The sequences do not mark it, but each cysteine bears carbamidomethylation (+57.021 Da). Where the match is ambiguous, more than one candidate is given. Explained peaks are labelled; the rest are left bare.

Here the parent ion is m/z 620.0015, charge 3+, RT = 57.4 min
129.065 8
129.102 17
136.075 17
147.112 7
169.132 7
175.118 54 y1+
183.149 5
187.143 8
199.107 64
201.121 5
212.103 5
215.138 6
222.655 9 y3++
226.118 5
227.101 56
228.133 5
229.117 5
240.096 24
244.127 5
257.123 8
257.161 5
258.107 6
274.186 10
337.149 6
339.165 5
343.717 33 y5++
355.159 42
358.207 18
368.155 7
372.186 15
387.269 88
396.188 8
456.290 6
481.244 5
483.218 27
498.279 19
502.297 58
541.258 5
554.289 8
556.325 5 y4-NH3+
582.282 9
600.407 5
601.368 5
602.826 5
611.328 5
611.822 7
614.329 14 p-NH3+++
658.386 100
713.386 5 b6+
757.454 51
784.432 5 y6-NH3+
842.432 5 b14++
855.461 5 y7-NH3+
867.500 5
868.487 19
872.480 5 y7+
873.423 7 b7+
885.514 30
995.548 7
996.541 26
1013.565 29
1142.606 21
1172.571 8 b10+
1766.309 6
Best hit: RQVLESCLADLELRR
Estimated probability: 0.90
Next best: none
Modifications: only the fixed ones
Calculated monoisotopic mass: 1856.9891 Da
Intensity explained: 14%
Cleavages seen: 6 of 14
Order taken from the database: R1-S6, A9-D10, L11-E12, L13-R14

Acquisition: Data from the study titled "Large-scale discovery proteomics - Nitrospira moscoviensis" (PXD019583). The sample derives from Nitrospira moscoviensis. Sample conditions: run type: fraction series; strain: M-1; genome: NZ_CP011801.1; material: cells; medium: NOB mineral salts medium with nitrite; setting: membrane bioreactor, steady state; extract: soluble protein fraction, high pH reversed-phase fractionated; fraction: high pH fraction 4. Proteolytic enzyme: trypsin. Instrument used: Q Exactive.